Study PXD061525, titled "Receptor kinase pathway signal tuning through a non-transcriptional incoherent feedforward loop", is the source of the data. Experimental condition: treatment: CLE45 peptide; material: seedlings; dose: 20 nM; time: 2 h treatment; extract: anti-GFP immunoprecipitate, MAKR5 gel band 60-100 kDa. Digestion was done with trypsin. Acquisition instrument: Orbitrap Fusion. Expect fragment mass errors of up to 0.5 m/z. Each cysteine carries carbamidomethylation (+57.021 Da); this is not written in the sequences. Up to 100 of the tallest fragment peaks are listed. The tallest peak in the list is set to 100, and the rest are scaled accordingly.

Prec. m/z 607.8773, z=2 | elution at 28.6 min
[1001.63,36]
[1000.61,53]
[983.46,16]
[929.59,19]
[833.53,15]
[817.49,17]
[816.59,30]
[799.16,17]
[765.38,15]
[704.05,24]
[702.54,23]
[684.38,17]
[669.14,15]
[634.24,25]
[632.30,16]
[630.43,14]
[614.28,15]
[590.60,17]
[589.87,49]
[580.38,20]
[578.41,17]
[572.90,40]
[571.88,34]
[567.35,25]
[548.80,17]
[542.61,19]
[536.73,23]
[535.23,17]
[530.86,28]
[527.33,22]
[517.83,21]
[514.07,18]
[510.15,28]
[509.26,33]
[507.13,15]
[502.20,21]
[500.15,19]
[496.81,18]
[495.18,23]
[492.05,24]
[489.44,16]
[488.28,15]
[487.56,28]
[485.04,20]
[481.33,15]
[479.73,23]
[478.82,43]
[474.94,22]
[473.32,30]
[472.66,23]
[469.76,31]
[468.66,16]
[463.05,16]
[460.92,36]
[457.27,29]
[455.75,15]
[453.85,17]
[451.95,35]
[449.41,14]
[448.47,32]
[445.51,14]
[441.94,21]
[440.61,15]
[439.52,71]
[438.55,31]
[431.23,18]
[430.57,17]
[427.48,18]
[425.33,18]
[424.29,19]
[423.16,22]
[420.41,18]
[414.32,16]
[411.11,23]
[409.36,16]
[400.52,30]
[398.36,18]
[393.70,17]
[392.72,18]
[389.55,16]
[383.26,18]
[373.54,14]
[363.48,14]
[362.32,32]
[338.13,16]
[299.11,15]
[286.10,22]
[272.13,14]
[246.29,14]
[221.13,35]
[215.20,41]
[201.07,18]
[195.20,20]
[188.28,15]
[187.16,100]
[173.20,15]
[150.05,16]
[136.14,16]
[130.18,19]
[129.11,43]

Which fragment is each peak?
y4 502.20, y6 +TV 702.54, y7 +N 816.59, y8 +L 929.59, y9 +A 1000.61, b2 +TI 215.20, b3 +A 286.10, b6 +LNT 614.28, y1-H2O 129.11, a2 187.16, y7 iso1 817.49, y9 iso1 1001.63

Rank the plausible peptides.
TIALNTVNLKK
Confidence: high

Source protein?
Probable transcription factor At1g61730 (At1g61730, Q9SYA9), residues 96 to 106; the same sequence is also encoded elsewhere (other genes: 2).

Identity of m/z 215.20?
The peak at m/z 215.20 comes from b2, that is, the first 2 residues (TI), charge 1+.